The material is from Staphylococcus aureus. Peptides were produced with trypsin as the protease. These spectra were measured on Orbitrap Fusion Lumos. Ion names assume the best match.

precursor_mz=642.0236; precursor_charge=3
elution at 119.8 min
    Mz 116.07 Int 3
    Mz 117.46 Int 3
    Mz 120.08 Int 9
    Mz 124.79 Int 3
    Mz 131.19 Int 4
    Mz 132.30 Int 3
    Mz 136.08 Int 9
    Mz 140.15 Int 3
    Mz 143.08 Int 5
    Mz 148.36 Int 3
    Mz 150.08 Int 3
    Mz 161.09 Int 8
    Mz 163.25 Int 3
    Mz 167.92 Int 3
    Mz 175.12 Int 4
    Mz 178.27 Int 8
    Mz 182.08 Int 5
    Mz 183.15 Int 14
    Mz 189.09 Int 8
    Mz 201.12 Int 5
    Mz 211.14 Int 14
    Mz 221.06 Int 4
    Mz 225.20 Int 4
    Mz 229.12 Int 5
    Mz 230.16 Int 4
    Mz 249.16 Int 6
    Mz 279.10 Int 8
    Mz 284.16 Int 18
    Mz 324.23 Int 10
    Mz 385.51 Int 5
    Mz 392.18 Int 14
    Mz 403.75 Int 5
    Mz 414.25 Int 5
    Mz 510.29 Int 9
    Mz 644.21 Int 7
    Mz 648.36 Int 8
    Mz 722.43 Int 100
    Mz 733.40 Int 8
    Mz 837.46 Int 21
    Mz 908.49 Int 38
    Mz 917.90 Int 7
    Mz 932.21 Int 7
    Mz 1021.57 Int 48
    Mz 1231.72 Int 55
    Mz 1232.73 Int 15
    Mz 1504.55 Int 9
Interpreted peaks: 175.12 [y1 +R], 722.43 [y6], 837.46 [y7 +D], 908.49 [y8 +A], 1021.57 [y9 +L], 1231.72 [y11 +PI], 189.09 [b2 +ST], 284.16 [b3-H2O], 161.09 [a2], 183.15 [int. LP-CO], 201.12 [int. LS], 211.14 [int. LP], 229.12 [int. DL], 279.10 [int. YD], 324.23 [int. LPI], 392.18 [int. IYD], 510.29 [int. PILAD], 136.08 [immonium Y]
ID: STIYDLPILADPLSHLR
ID confidence: 90%
Monoisotopic mass: 1923.0466 Da
Precursor error: +1.3 ppm
Explained intensity: 72%
From protein: 2-succinyl-5-enolpyruvyl-6-hydroxy-3-cyclohexene-1-carboxylate synthase (menD, Q99V50)
Location: 236-252
Taxon: Staphylococcus aureus
Observed mass: 1923.049 Da
Peptide ends: one end was not made by the enzyme
Residues the ladder does not order: S1-T2, I3-L6, P7-I8, P12-L16